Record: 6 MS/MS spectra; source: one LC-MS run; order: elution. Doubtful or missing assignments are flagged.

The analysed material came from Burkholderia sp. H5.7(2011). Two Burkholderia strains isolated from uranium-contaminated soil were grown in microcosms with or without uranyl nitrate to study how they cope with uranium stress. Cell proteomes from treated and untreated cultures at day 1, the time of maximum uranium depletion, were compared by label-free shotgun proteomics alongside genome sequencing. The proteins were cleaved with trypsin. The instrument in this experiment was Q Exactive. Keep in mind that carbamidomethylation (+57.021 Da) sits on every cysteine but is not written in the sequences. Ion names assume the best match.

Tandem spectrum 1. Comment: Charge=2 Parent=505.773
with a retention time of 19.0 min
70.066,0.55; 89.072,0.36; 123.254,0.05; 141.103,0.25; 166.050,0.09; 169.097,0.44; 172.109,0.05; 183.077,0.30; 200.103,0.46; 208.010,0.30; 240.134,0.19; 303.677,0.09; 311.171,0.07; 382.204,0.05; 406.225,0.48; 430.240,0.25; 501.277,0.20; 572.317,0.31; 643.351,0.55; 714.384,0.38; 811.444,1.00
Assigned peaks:
- 572.317: y5
- 643.351: y6 +A
- 714.384: y7 +A
- 811.444: y8 +P
- 406.225: y8^2
- 200.103: b2 +QA
- 183.077: b2-NH3
- 172.109: a2
- 141.103: int. AP-CO
- 169.097: int. AP
- 240.134: int. APA
- 311.171: int. APAA
- 70.066: immonium P
Possible identities:
#1 QAPAAPTAQR (probable, 90%)
Bonds covered: 4 of 9
Measured neutral mass: 1009.531 Da
Order taken from the database: Q1-A2, P6-R10

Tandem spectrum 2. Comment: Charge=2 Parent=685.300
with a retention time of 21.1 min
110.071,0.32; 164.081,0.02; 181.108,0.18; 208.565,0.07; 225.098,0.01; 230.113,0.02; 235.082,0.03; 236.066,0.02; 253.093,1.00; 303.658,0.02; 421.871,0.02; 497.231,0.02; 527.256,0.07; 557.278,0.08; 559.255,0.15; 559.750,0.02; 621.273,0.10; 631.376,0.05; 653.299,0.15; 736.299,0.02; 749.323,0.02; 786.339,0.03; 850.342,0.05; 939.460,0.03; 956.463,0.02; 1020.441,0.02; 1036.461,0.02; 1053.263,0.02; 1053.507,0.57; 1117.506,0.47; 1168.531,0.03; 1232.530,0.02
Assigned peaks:
- 1117.506: y12
- 559.255: y12^2
- 1232.530: y13 +D
- 253.093: b2 +HD
- 235.082: b2-H2O
- 225.098: a2
- 110.071: immonium H
Possible identities:
#1 HDGDGGDAGREAGR (possible, 60%)
#2 anything else (possible, 40%)
Measured neutral mass: 1368.585 Da

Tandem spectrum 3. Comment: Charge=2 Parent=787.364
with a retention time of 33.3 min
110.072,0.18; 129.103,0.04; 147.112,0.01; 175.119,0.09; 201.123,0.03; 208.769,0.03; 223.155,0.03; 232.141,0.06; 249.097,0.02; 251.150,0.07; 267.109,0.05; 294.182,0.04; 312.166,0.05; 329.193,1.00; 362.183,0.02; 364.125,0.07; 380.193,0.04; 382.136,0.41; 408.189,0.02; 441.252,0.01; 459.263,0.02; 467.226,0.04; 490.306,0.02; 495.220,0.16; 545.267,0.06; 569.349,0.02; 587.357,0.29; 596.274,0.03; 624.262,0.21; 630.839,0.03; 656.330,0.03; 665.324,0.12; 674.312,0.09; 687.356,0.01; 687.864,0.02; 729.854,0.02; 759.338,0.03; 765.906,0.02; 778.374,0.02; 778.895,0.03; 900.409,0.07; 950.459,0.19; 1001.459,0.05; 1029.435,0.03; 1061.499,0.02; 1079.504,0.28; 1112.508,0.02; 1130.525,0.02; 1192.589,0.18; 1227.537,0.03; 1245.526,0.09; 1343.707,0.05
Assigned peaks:
- 175.119: y1 +R
- 232.141: y2 +G
- 329.193: y3 +P
- 545.267: y5 +TD
- 674.312: y6 +E
- 950.459: y8 +YL
- 1079.504: y9 +E
- 1192.589: y10 +L
- 665.324: y11^2 +H
- 729.854: y12^2 +E
- 382.136: b3 +DEH
- 495.220: b4 +L
- 624.262: b5 +E
- 900.409: b7 +YL
- 1245.526: b10 +ETD
- 312.166: y3-NH3
- 1061.499: y9-H2O
- 364.125: b3-H2O
- 467.226: a4
- 223.155: int. HL-CO
- 249.097: int. EH-H2O
- 251.150: int. HL
- 267.109: int. EH
- 362.183: int. EHL-H2O
- 380.193: int. EHL
- 110.072: immonium H
Possible identities:
#1 DEHLEYLETDPGR (confident, 99%)
Bonds covered: 10 of 12
Measured neutral mass: 1572.713 Da
Order taken from the database: Y6-L7, T9-D10

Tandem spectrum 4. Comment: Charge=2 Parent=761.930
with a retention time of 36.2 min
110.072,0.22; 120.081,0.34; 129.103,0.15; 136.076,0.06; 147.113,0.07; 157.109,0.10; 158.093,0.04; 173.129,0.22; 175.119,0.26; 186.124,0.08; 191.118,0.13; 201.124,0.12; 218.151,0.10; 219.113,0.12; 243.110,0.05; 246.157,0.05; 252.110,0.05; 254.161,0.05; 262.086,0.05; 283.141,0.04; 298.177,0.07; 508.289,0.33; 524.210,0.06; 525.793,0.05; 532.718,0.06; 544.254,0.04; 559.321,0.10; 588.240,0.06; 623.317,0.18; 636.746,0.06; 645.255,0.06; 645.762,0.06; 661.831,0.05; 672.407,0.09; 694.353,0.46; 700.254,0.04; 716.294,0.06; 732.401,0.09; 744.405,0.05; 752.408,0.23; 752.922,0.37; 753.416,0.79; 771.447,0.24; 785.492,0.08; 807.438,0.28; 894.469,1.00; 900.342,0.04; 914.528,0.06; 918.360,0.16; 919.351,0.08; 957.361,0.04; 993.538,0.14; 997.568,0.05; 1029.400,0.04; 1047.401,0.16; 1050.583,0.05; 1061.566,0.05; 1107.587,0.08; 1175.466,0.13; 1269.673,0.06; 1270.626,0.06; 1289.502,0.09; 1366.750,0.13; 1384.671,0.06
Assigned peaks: none made
Possible identities: unknown
Measured neutral mass: 1521.845 Da
Some peaks fit a peptide that may have been co-isolated: TVNM[Oxidation]M[Oxidation]ELINNIAK, 2+, precursor 761.89. Ions: y1 147.113, b2 201.124, y2 218.151, y5 559.321, y6 672.407, y7 785.492, y8 914.528, y9 1061.566

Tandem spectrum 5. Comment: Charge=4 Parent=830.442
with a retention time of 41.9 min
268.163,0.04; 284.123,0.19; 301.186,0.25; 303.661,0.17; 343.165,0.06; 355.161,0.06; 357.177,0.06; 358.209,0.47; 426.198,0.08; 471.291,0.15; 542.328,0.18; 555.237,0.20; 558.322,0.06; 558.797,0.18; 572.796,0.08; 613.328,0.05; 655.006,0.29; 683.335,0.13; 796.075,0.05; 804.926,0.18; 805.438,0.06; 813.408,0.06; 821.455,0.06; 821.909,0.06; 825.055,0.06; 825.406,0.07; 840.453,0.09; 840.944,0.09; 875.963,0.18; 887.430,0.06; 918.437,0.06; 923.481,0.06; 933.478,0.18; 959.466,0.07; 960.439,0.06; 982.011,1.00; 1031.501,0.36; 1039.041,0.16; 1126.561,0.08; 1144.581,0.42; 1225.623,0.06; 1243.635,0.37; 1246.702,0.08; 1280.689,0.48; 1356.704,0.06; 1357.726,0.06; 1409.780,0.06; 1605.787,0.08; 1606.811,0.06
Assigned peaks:
- 301.186: y3 +PGK
- 358.209: y4 +G
- 471.291: y5 +I
- 542.328: y6 +A
- 1280.689: y13
- 804.926: y16^2 +AEK
- 840.453: y17^2 +A
- 875.963: y18^2 +A
- 933.478: y19^2 +D
- 982.011: y20^2 +P
- 655.006: y20^3
- 357.177: b3 +LDQ
- 887.430: b8
- 1031.501: b10 +SG
- 1144.581: b11 +I
- 572.796: b11^2
- 1243.635: b12 +V
- 1357.726: y28-H2O^2
- 1126.561: b11-H2O
- 1225.623: b12-H2O
- 613.328: b12-H2O^2
- 268.163: int. IGP
- 284.123: int. PDA
- 355.161: int. PDAA
- 426.198: int. PDAAA
- 555.237: int. PDAAAE
Possible identities:
#1 LDQETKTASGIVIPDAAAEKPDQGEVLAIGPGK (probable, 90%)
Bonds covered: 15 of 32
Measured neutral mass: 3317.739 Da
Order taken from the database: L1-Q3, E4-A8, S9-G10, A18-K20, P21-L27, P31-K33

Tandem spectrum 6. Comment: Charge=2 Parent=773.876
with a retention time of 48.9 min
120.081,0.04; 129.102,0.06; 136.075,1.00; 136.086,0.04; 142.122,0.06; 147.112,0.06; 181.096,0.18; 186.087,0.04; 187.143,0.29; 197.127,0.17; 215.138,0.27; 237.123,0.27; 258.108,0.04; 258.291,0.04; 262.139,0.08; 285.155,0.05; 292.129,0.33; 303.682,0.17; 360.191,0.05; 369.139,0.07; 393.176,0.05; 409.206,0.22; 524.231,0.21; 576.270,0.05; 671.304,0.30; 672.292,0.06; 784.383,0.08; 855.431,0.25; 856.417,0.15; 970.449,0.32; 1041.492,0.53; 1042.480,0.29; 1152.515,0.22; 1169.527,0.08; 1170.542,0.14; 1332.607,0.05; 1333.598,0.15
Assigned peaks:
- 147.112: y1 +K
- 262.139: y2 +D
- 409.206: y3 +F
- 524.231: y4 +D
- 671.304: y5 +F
- 784.383: y6 +L
- 855.431: y7 +A
- 970.449: y8 +D
- 1041.492: y9 +A
- 1169.527: y10 +Q
- 1332.607: y11 +Y
- 215.138: b2 +IT
- 129.102: y1-H2O
- 1152.515: y10-NH3
- 576.270: y10-H2O^2
- 197.127: b2-H2O
- 360.191: b3-H2O
- 187.143: a2
- 258.108: int. ADA
- 292.129: int. YQ
- 393.176: int. TYQ
- 120.081: immonium F
- 136.075: immonium Y
Possible identities:
#1 ITYQADALFDFDK (confident, 99%)
Bonds covered: 11 of 12
Measured neutral mass: 1545.737 Da
Order taken from the database: I1-T2